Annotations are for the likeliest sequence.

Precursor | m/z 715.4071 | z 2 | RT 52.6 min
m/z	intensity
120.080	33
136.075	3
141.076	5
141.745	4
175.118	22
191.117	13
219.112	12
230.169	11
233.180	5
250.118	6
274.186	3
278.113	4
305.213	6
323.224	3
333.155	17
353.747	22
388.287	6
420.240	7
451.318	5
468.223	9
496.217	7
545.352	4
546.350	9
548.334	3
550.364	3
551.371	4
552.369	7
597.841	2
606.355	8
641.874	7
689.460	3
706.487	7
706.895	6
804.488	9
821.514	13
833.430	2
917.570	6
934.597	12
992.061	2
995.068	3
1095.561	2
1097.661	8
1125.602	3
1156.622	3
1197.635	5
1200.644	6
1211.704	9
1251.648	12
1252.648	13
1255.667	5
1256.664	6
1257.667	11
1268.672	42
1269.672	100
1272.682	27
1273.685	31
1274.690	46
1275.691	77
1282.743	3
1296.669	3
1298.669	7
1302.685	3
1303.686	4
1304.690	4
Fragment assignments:
y1	175.118
y2	274.186
y3	706.487
y4	821.514
y5	934.597
y6	1097.661
y7	1211.704
y7^2+	606.355
y8	1282.743
y8^2+	641.874
b2	219.112
b3	333.155
b4	496.217
b7	1156.622
y3-NH3	689.460
y4-NH3	804.488
y5-NH3	917.570
y7-NH3^2+	597.841
a2	191.117
a4	468.223
precursor-NH3^2+	706.895
imm F	120.080
imm Y	136.075
intact tag	305.213
Leading candidate: FANYIDK[TMTpro]VR (99%)
Modifications: a TMTpro tag on K7
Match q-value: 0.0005
Source protein: Vimentin (VIM, P08670)
Taxon: Homo sapiens
Order not shown by the fragments: none

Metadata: The material is from Homo sapiens. Digestion enzyme: trypsin. Note that the data were acquired on Orbitrap Exploris 480 with HCD fragmentation.